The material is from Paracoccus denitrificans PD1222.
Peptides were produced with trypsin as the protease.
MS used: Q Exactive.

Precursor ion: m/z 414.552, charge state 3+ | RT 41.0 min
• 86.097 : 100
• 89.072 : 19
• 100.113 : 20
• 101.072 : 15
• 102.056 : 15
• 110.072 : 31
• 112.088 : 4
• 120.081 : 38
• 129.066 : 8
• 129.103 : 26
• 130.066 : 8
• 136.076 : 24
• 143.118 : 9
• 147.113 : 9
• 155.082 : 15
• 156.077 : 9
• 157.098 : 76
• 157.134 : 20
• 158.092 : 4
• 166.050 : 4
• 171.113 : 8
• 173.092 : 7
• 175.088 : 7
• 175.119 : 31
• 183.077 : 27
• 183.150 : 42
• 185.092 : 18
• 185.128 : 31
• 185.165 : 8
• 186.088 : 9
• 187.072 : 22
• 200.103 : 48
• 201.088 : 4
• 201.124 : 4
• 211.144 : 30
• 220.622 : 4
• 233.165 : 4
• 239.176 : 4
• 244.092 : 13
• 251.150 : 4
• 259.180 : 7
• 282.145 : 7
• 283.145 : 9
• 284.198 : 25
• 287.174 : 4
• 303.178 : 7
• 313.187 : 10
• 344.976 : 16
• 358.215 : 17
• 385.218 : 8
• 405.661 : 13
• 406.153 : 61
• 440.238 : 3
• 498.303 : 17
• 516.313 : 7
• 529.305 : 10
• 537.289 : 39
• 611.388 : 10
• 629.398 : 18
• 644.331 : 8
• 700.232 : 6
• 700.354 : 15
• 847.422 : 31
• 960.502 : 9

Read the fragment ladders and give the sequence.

The precursor has m/z 414.552 and charge 3+, which gives a neutral mass of 1240.634 Da.

y series | from C-terminus | start H2O + H+ (19.018):
y1 175.119: +156.101 = R
y(n) 303.178: +128.059 = a gap, perhaps Q, or A + G
y(n) 440.238: +137.060 = H
y(n) 537.289: +97.051 = P
y(n) 700.354: +163.065 = Y
y(n) 847.422: +147.068 = F
y(n) 960.502: +113.080 = L/I
MH+ exceeds the last y ion by 281.14, corresponding to a gap of unknown composition

Here is the b series, read from the N-terminus and starting from a proton (1.007):
b2 185.092: +184.085 = a gap, perhaps P + S
b3 282.145: +97.053 = P

So far the sequence reads (184.085 Da)PLFYPH(128.059 Da)R, with masses in place of the unread parts. Each L may be isoleucine.

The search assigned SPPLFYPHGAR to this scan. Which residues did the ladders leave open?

SP weighs 184.085, for the gap of 184.085.
GA weighs 128.059, for the gap of 128.059.
Total: 1240.635 Da calculated, 1240.634 Da from the precursor.

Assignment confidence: firm
Peak identities:
y1	175.119
y3	303.178
y4	440.238
y4^2	220.622
y5	537.289
y6	700.354
y7	847.422
y8	960.502
b2	185.092
b3	282.145
y1-NH3	158.092
a2	157.098
int PLF	358.215
imm L/I	86.097
imm H	110.072
imm R-NH3	112.088
imm F	120.081
imm Y	136.076